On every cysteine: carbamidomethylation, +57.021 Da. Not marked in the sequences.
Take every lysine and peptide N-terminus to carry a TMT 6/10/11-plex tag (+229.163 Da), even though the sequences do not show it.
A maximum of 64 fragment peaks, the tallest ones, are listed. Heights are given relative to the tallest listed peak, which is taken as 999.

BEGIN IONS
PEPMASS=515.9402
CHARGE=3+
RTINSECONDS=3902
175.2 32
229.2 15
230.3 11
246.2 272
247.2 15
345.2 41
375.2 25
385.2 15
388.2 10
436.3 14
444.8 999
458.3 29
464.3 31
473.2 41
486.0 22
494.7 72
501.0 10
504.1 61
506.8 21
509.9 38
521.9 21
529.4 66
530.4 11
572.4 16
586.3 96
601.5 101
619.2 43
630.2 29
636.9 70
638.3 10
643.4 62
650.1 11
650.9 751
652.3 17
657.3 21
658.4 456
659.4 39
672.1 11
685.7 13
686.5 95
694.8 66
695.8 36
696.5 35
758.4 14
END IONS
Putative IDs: {"DIAELRDEEAR": 0.99}
Modified residues: only the fixed ones
Molecular formula: C61[13C]4H109N18[15N]O24
Monoisotopic mass: 1544.7997 Da
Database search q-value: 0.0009
Protein: Ribonuclease TUDOR 1 (PAPYR_394, A0ABQ8UVL2)
Protein positions: 151-161
Organism: Paratrimastix pyriformis
Cleavage: one end was not made by the enzyme
Residues the ladder does not order: L5-R6
Peak assignments: 175.2 [y1], 246.2 [y2], 375.2 [y3], 504.1 [y4], 619.2 [y5], 444.8 [y7^2], 601.5 [y10^2], 345.2 [b1], 458.3 [b2], 529.4 [b3], 658.4 [b4], 464.3 [b6^2], 521.9 [b7^2], 586.3 [b8^2], 650.9 [b9^2], 686.5 [b10^2], 530.4 [b3+i], 659.4 [b4+i]

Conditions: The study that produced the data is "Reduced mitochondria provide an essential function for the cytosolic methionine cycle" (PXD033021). The sample derives from Paratrimastix pyriformis. The proteins underwent trypsin digestion. MS instrument: Orbitrap Fusion | fragmentation: CID. Expect fragment mass errors of up to 0.5 m/z.